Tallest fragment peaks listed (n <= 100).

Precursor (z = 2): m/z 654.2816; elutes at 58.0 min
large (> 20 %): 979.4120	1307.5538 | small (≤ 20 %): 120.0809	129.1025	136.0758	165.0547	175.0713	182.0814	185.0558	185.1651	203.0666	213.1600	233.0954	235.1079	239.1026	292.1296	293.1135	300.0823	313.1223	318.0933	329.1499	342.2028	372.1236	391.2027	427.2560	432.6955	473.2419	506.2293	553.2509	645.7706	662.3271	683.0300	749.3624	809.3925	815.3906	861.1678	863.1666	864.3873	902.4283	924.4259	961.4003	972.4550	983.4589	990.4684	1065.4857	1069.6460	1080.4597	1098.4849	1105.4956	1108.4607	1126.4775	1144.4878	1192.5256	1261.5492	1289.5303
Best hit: DSDFRKDDFY
Assignment confidence: very strong
Modified residues: none | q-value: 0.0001 | Neutral mass: 1306.549 Da | Order not fixed by the main ion series: F4-K6
Ion assignments: 1307.5538 is p, 979.4120 is b8, 990.4684 is y7, 1098.4849 is a9, 1126.4775 is b9, 1192.5256 is y9, 136.0758 is imm. Y, 182.0814 is y1, 120.0809 is imm. F, 961.4003 is b8-H2O, 864.3873 is b7, 329.1499 is y2, 175.0713 is a2, 1108.4607 is b9-H2O, 432.6955 is b7++, 553.2509 is y8++, 1105.4956 is y8, 972.4550 is y7-H2O, 749.3624 is b6, 203.0666 is b2, 300.0823 is b3-H2O, 185.0558 is b2-H2O, 645.7706 is p-NH3++, 318.0933 is b3

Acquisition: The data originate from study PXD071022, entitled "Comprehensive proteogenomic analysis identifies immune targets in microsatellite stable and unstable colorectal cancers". Species of origin: Homo sapiens. Experimental condition: material: primary tumor tissue (colon); clinical group: colorectal adenocarcinoma; extract: HLA class I peptides (W6/32 immunoprecipitation). Enzyme: none (no digestion step). Run on Orbitrap Ascend.